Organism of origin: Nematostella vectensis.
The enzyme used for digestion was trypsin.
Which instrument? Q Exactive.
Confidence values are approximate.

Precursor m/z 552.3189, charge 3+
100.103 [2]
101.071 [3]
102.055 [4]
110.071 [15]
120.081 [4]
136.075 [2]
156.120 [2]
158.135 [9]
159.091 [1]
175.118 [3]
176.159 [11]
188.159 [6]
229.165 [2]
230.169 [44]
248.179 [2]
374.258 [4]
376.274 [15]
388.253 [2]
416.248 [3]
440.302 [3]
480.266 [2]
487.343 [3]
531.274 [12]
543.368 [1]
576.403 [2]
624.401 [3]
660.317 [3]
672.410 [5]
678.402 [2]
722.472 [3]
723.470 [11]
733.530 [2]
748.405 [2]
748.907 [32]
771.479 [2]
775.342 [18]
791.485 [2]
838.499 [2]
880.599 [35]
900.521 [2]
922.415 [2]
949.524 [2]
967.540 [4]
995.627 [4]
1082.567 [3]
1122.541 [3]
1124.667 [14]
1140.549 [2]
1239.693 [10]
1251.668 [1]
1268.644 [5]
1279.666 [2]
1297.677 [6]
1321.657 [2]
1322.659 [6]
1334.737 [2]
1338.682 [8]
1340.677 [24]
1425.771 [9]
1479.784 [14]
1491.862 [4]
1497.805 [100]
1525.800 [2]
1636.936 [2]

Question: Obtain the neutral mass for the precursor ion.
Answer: Multiplying (m/z − 1.00728) by 3 gives a neutral mass of 1653.935 Da.

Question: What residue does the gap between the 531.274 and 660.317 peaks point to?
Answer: The gap equals 129.043 and corresponds to glutamate (E), which has a residue mass of 129.043.

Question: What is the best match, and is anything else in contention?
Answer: [+229.1629]-WDEDFK[+229.1629]K[+229.1629] 0.99

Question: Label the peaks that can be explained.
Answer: 102.06 (immonium E) | 120.08 (immonium F) | 159.09 (immonium W) | 230.17 (tag ion) | 376.27 (y1) | 388.25 (a1) | 416.25 (b1) | 531.27 (b2) | 660.32 (b3) | 733.53 (y2) | 775.34 (b4) | 880.60 (y3) | 922.42 (b5) | 995.63 (y4) | 1124.67 (y5) | 1239.69 (y6) | 1251.67 (a6) | 1279.67 (b6)

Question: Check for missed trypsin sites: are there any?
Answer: 1 skipped, after K6.

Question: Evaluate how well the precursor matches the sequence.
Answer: Compared with the calculated m/z (552.3184), the error amounts to +0.8 ppm.